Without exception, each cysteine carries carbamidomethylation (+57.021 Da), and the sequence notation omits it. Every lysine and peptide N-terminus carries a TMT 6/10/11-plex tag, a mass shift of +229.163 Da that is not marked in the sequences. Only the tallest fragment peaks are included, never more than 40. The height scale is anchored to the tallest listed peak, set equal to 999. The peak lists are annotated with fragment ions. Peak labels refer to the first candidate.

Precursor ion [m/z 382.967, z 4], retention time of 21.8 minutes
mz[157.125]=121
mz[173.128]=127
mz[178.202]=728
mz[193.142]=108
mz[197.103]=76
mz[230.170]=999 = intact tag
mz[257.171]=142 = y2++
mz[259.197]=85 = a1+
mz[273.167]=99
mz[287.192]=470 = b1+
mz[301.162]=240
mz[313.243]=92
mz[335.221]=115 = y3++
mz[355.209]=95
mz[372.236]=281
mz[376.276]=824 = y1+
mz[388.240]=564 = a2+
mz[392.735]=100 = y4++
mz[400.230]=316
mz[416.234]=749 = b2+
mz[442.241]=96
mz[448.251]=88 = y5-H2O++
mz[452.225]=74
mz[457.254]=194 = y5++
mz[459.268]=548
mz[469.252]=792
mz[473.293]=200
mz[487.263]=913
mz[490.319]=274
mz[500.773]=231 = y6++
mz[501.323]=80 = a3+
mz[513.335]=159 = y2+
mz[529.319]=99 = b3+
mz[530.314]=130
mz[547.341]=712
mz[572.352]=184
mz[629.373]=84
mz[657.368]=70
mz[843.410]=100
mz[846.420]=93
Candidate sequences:
1. GELSEDRHK: 99%
Modified residues: only the fixed ones; Elemental formula: C59[13C]8H111N17[15N]2O21; Monoisotopic mass: 1527.8411 Da; Matched intensity: 43%; Backbone bonds with an ion: 8 of 8; From protein: Regulator of nonsense transcripts 2 (Upf2, A2AT37); Order not shown by the fragments: none

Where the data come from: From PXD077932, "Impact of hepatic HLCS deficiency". Material from Mus musculus was analysed. Sample details: run type: fraction series; material: liver; genotype: Hlcs floxed; time: 24 h fasted; tmt mix: eGFP-injected control and iCre-injected Hlcs liver knockout; fraction: 20. Proteolytic enzyme: trypsin. Instrument and fragmentation method: Orbitrap Fusion Lumos, HCD.